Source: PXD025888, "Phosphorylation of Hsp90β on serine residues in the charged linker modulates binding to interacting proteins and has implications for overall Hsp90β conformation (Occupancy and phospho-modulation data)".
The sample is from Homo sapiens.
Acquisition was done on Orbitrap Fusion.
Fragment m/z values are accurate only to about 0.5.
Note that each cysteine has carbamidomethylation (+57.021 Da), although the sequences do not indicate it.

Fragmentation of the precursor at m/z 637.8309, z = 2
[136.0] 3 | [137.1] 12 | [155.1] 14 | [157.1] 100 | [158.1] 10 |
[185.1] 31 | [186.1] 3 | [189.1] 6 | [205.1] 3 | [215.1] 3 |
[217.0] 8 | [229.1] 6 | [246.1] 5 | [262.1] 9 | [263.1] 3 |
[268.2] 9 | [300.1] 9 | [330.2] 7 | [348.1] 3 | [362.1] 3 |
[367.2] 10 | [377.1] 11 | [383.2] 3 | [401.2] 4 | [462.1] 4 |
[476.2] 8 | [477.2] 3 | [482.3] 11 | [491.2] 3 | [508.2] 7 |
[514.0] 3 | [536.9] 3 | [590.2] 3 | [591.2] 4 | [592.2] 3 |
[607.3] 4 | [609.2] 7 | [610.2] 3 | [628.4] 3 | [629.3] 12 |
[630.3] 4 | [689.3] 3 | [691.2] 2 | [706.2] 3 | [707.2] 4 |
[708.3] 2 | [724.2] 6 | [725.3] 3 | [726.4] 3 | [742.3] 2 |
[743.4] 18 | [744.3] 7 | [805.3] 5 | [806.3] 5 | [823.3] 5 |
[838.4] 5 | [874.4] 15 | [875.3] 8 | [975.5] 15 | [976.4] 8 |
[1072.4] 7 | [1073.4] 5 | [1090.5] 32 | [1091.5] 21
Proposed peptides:
#1 ALDTMNFDVIK[+8.0142], very strong, 99%
Molecular formula: C50[13C]6H91N11[15N]2O18S
Theoretical neutral mass: 1273.6468 Da
Mass error: +0.4 ppm
Share of listed intensity explained: 64%
Bond coverage: 9 of 10
Measured neutral mass: 1273.647 Da
Residues whose order the peaks leave open: A1-L2
Interpreted peaks:
[136.0] 3 "?" | [137.1] 12 "y1-H2O" | [155.1] 14 "y1" | [157.1] 100 "a2" | [158.1] 10 "?" |
[185.1] 31 "b2" | [186.1] 3 "?" | [189.1] 6 "?" | [205.1] 3 "?" | [215.1] 3 "?" |
[217.0] 8 "?" | [229.1] 6 "?" | [246.1] 5 "?" | [262.1] 9 "?" | [263.1] 3 "?" |
[268.2] 9 "y2" | [300.1] 9 "b3" | [330.2] 7 "?" | [348.1] 3 "?" | [362.1] 3 "?" |
[367.2] 10 "y3" | [377.1] 11 "?" | [383.2] 3 "b4-H2O" | [401.2] 4 "b4" | [462.1] 4 "?" |
[476.2] 8 "?" | [477.2] 3 "?" | [482.3] 11 "y4" | [491.2] 3 "?" | [508.2] 7 "?" |
[514.0] 3 "?" | [536.9] 3 "?" | [590.2] 3 "?" | [591.2] 4 "?" | [592.2] 3 "?" |
[607.3] 4 "?" | [609.2] 7 "?" | [610.2] 3 "?" | [628.4] 3 "?" | [629.3] 12 "y5" |
[630.3] 4 "y5 iso1" | [689.3] 3 "?" | [691.2] 2 "?" | [706.2] 3 "?" | [707.2] 4 "?" |
[708.3] 2 "?" | [724.2] 6 "?" | [725.3] 3 "?" | [726.4] 3 "?" | [742.3] 2 "?" |
[743.4] 18 "y6" | [744.3] 7 "y6 iso1" | [805.3] 5 "?" | [806.3] 5 "?" | [823.3] 5 "?" |
[838.4] 5 "?" | [874.4] 15 "y7" | [875.3] 8 "y7 iso1" | [975.5] 15 "y8" | [976.4] 8 "y8 iso1" |
[1072.4] 7 "y9-H2O" | [1073.4] 5 "?" | [1090.5] 32 "y9" | [1091.5] 21 "y9 iso1"